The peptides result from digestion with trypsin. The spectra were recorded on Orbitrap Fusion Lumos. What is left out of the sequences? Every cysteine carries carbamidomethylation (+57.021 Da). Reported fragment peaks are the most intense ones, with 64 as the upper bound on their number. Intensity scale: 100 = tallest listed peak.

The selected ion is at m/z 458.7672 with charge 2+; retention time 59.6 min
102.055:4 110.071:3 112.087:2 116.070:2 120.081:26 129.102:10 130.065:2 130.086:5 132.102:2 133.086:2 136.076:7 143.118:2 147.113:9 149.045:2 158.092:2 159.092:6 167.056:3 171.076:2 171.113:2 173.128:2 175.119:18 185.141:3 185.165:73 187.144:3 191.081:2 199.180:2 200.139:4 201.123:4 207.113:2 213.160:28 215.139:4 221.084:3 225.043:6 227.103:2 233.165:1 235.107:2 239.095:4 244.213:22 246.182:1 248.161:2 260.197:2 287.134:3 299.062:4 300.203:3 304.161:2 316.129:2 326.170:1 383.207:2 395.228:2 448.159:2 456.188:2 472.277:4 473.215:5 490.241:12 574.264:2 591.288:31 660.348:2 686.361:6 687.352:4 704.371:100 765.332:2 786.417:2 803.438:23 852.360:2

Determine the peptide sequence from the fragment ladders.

Converting the precursor at m/z 458.7672 (2+) to neutral mass gives 915.520 Da.

Start at 19.018 (water plus a proton) and follow the y series from the C-terminus:
y1 175.119: +156.101 = R
y2 304.161: +129.042 = E
y3 490.241: +186.080 = W
y4 591.288: +101.047 = T
y5 704.371: +113.083 = L/I
y6 803.438: +99.067 = V
MH+ - last y ion: 113.09 = L/I

We match the spectrum to IVLTWER, calculated mass 915.518 Da. Caveat: nothing in these steps tells L from I.

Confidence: 0.99
Fragment matches: 175.119 y(1) | 304.161 y(2) | 490.241 y(3) | 591.288 y(4) | 704.371 y(5) | 803.438 y(6) | 213.160 b(2) | 158.092 y(1)-NH3 | 287.134 y(2)-NH3 | 473.215 y(3)-NH3 | 574.264 y(4)-NH3 | 686.361 y(5)-H2O | 687.352 y(5)-NH3 | 786.417 y(6)-NH3 | 185.165 a(2) | 187.144 LT-CO internal | 215.139 LT internal | 316.129 WE internal | 102.055 immonium E | 112.087 immonium R-NH3 | 159.092 immonium W